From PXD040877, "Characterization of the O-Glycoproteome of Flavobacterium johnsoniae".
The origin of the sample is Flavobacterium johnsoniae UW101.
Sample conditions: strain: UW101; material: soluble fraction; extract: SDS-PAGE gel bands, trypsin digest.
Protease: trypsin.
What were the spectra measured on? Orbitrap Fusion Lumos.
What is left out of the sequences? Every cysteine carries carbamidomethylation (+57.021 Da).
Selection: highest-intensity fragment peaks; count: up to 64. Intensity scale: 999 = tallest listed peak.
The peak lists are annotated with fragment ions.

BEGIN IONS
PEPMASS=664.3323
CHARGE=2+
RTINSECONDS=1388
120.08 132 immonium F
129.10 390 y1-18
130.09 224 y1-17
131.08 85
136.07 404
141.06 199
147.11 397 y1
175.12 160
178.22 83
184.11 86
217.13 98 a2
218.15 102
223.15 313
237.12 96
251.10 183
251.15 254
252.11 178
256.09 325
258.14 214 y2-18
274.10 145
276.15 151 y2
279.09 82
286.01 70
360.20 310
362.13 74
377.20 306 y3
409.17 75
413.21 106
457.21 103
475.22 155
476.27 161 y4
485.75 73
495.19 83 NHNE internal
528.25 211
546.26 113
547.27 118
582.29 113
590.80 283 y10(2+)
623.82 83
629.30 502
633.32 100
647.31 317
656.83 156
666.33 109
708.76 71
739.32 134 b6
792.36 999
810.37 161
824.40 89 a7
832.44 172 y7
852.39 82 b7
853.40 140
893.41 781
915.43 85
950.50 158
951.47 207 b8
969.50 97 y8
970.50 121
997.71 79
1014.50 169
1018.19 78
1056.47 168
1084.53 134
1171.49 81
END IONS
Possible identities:
1. FPNHNEIVTEK (99%)
Modifications: none | Error: -5.1 ppm | Share of listed intensity explained: 27% | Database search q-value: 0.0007